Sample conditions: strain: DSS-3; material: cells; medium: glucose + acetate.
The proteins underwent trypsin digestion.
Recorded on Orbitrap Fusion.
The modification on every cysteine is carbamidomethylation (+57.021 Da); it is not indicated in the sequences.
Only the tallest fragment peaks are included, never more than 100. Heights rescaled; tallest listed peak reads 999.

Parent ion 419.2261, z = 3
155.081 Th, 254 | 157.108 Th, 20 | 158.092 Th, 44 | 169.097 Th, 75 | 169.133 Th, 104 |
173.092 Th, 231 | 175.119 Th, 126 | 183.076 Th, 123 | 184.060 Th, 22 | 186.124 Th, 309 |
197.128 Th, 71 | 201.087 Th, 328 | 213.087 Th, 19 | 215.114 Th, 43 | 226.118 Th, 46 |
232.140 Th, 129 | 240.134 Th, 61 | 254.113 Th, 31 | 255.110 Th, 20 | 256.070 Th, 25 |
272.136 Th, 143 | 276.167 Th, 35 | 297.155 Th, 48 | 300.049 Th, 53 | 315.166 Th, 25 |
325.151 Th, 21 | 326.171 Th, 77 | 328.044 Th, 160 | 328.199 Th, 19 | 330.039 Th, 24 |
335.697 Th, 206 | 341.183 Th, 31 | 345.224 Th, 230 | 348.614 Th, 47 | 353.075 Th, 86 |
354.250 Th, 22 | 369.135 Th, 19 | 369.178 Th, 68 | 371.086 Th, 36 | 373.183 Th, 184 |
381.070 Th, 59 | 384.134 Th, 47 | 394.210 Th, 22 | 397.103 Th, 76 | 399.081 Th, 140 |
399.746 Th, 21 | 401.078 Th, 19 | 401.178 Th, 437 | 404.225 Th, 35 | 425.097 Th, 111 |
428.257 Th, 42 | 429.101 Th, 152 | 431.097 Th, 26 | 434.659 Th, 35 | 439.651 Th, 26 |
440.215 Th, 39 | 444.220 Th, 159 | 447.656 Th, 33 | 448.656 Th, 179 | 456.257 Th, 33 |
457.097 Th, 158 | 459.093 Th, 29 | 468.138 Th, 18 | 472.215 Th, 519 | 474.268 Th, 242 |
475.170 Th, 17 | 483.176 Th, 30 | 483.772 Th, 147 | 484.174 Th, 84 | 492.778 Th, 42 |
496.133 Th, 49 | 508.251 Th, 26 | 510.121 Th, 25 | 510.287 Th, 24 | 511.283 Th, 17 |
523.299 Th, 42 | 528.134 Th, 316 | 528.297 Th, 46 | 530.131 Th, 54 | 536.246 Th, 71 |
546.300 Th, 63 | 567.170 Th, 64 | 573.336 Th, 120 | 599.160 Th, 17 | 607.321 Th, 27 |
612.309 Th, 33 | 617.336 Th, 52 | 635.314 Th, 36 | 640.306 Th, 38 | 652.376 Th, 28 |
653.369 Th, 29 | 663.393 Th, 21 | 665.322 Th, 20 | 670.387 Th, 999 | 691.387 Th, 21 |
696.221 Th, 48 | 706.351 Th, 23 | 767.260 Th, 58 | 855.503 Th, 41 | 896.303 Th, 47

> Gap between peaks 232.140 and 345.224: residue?
A residue mass of 113.084, that of leucine or isoleucine (L/I), matches the observed gap of 113.084.

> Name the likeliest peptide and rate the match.
EAAEGKPVEIGR [0.99]

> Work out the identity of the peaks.
175.119 (y_1), 232.140 (y_2), 345.224 (y_3), 474.268 (y_4), 573.336 (y_5), 670.387 (y_6), 335.697 (y_6²⁺), 399.746 (y_7²⁺), 855.503 (y_8), 428.257 (y_8²⁺), 492.778 (y_9²⁺), 528.297 (y_10²⁺), 201.087 (b_2), 157.108 (y_1-H2O), 158.092 (y_1-NH3), 215.114 (y_2-NH3), 328.199 (y_3-NH3), 456.257 (y_4-H2O), 652.376 (y_6-H2O), 483.772 (y_9-H2O²⁺), 183.076 (b_2-H2O), 254.113 (b_3-H2O), 665.322 (b_7-H2O), 173.092 (a_2), 297.155 (int EGK-H2O), 315.166 (int EGK), 326.171 (int PVE)